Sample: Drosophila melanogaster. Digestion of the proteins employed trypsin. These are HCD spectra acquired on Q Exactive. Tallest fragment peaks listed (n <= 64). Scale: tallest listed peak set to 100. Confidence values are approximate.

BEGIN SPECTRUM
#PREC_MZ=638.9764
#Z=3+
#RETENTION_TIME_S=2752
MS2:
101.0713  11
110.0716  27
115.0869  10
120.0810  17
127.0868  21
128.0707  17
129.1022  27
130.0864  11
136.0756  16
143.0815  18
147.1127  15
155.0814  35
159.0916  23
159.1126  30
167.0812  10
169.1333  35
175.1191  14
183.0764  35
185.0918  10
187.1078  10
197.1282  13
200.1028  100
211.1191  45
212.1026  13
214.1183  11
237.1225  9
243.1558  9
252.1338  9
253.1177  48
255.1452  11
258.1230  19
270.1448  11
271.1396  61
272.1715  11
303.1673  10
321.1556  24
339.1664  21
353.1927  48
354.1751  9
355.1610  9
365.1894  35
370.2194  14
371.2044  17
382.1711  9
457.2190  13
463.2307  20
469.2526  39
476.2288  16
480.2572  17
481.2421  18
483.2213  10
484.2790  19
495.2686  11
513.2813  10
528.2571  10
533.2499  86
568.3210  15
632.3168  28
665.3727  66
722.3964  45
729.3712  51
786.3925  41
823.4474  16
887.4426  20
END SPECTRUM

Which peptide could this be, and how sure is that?
#1 AQAWATGGPSTTGPVGGM[Oxidation]PR | near certain, 99%

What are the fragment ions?
200.1028 b2
533.2499 y5
665.3727 y7-CH4SO
271.1396 b3
729.3712 y7
722.3964 y8-CH4SO
786.3925 y8
469.2526 y5-CH4SO
183.0764 b2-NH3
365.1894 y7++
632.3168 y6
159.0916 W immonium
887.4426 y9
476.2288 y4
823.4474 y9-CH4SO
568.3210 y6-CH4SO
175.1191 y1
457.2190 b4
212.1026 internal GGP
214.1183 internal VGG
101.0713 Q immonium
255.1452 y2-NH3
272.1715 y2
528.2571 b5

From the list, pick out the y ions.
y1, y2, y4, y5, y6, y7, y8 and y9.